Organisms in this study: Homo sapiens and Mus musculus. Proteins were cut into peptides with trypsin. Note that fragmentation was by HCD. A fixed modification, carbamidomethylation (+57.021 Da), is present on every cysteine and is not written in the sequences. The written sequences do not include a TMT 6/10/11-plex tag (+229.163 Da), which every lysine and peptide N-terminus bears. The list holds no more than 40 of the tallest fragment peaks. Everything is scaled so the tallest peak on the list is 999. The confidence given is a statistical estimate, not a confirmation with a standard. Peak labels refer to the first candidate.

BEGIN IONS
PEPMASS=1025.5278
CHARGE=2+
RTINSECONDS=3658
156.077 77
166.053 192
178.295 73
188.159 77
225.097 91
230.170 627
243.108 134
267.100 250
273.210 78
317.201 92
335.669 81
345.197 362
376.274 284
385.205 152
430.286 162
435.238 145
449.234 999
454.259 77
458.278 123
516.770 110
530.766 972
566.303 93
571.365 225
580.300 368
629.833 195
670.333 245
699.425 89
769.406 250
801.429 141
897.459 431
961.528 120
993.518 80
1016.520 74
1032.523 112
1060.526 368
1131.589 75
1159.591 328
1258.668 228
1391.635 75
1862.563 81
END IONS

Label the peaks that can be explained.
166.05,y1
230.17,cleaved tag
267.10,y2
317.20,b1
454.26,b2
580.30,b8++
629.83,b9++
670.33,b4
769.41,b5
897.46,b6
1016.52,p-H2O++
1032.52,a7
1060.53,b7
1131.59,a8
1159.59,b8
1258.67,b9

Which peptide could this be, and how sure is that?
1. SHSEVQYVVLQNVATM(ox) (0.99)

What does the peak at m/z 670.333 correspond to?
m/z 670.333 is labelled b4, which refers to the first 4 residues (SHSE), charge 1+.